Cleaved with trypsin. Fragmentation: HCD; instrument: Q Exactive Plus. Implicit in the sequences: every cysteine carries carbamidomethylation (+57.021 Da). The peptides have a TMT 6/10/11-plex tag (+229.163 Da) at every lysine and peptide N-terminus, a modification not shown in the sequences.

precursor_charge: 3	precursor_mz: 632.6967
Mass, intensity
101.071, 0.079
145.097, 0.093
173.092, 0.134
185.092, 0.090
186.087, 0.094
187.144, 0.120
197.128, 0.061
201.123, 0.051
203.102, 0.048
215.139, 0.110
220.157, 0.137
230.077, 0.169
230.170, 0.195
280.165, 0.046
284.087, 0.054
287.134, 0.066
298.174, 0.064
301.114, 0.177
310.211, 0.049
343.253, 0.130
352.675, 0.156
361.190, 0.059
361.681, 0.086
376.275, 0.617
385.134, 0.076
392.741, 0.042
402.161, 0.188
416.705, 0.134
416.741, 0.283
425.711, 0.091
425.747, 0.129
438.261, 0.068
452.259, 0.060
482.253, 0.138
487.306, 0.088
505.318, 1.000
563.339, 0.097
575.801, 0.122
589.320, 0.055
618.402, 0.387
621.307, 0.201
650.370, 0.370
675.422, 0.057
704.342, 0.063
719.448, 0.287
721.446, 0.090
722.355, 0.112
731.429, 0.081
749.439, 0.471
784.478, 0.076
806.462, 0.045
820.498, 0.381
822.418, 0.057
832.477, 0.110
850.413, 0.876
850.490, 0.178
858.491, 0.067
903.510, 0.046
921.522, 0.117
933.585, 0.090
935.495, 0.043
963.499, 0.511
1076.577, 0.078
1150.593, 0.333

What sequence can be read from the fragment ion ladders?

Precursor (3+) at m/z 632.6967: neutral mass 1895.068 Da.

y ions in order from the C-terminus, measured from water plus a proton (19.018):
y1 376.275: +357.257 = K(+229.16)
y2 505.318: +129.043 = E
y3 618.402: +113.084 = L/I
y4 719.448: +101.046 = T
y5 820.498: +101.050 = T
y6 933.585: +113.087 = L/I
MH+ minus the last y ion: 962.49 = an unread stretch

b series, reading in from the N-terminus, initial value a proton (1.007):
b? 621.307: +620.300 = an unread stretch
b? 722.355: +101.048 = T
b? 850.413: +128.058 = Q
b? 963.499: +113.086 = L/I
b? 1076.577: +113.078 = L/I

Sequence with mass gaps: [620.300 Da]TQLLTTLEK. L is written for L/I.

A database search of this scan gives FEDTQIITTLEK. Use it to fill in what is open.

Gap 620.300 -> [+229.1629]-FED (620.301)
Peptide mass: 1895.066 Da (calculated).

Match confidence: almost certain
Peaks accounted for:
376.275 y1 +K
505.318 y2 +E
618.402 y3 +L
719.448 y4 +T
820.498 y5 +T
933.585 y6 +I
621.307 b3 +FED
722.355 b4 +T
850.413 b5 +Q
963.499 b6 +I
1076.577 b7 +I
487.306 y2-H2O
704.342 b4-H2O
822.418 a5
185.092 TT-H2O internal
187.144 IT-CO internal
197.128 IT-H2O internal
203.102 TT internal
215.139 IT internal
101.071 immonium Q
230.170 cleaved tag